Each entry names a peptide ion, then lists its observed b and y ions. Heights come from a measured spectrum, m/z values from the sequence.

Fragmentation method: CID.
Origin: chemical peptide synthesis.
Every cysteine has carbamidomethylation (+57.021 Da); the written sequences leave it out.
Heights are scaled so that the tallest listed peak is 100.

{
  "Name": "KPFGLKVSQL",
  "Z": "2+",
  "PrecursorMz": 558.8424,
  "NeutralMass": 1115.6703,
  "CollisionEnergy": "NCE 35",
  "masses": [226.155, 260.160, 272.168, 336.216, 344.224, 347.193, 373.223, 429.266, 430.245, 446.261, 446.269, 493.295, 494.795, 543.329, 574.356, 671.424, 687.440, 744.461, 770.492, 857.524, 891.530, 985.583, 988.583],
  "heights": [30.2, 6.3, 1.0, 0.5, 0.1, 10.5, 8.1, 8.2, 4.9, 9.9, 9.9, 62.8, 100.0, 42.6, 17.2, 19.1, 7.2, 42.9, 32.0, 22.0, 58.3, 3.0, 77.3],
  "annotation": ["b2", "y2", "b5²⁺", "b6²⁺", "y6²⁺", "y3", "b3", "b8²⁺", "b4", "y4", "y8²⁺", "b9²⁺", "y9²⁺", "b5", "y5", "b6", "y6", "y7", "b7", "b8", "y8", "b9", "y9"]
}

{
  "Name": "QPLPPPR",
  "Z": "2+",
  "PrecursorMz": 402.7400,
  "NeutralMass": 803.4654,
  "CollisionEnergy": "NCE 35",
  "masses": [175.119, 226.119, 233.642, 272.172, 290.184, 339.203, 369.224, 436.255, 466.277, 533.308, 579.361, 630.361, 676.414],
  "heights": [6.9, 1.5, 100.0, 12.0, 35.7, 3.4, 31.6, 0.6, 34.6, 0.8, 6.0, 0.7, 1.6],
  "annotation": ["y1", "b2", "y4²⁺", "y2", "y5²⁺", "b3", "y3", "b4", "y4", "b5", "y5", "b6", "y6"]
}

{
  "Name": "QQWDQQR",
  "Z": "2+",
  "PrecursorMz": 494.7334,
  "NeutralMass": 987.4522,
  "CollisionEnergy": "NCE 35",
  "masses": [175.119, 257.124, 273.635, 303.178, 366.675, 431.236, 443.204, 546.263, 558.231, 686.289, 732.342, 814.348, 860.401],
  "heights": [27.5, 10.7, 0.2, 53.1, 48.5, 66.9, 4.0, 100.0, 7.6, 3.2, 83.6, 4.2, 0.9],
  "annotation": ["y1", "b2", "y4²⁺", "y2", "y5²⁺", "y3", "b3", "y4", "b4", "b5", "y5", "b6", "y6"]
}

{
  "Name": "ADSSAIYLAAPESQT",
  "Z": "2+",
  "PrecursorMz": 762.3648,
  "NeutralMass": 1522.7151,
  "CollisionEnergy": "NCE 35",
  "masses": [248.124, 274.103, 335.156, 361.135, 432.173, 464.199, 545.257, 561.251, 632.289, 703.326, 708.320, 816.410, 821.404, 892.441, 963.478, 979.473, 1060.531, 1092.557, 1163.594, 1189.573, 1250.626, 1276.606, 1337.658, 1404.664],
  "heights": [0.4, 0.2, 1.1, 0.1, 2.7, 0.8, 20.7, 64.8, 93.5, 36.1, 20.5, 29.9, 33.8, 100.0, 69.0, 44.4, 0.4, 3.4, 0.8, 2.3, 0.6, 1.0, 0.1, 0.6],
  "annotation": ["y2", "b3", "y3", "b4", "b5", "y4", "b6", "y5", "y6", "y7", "b7", "y8", "b8", "b9", "b10", "y9", "b11", "y10", "y11", "b12", "y12", "b13", "y13", "b14"]
}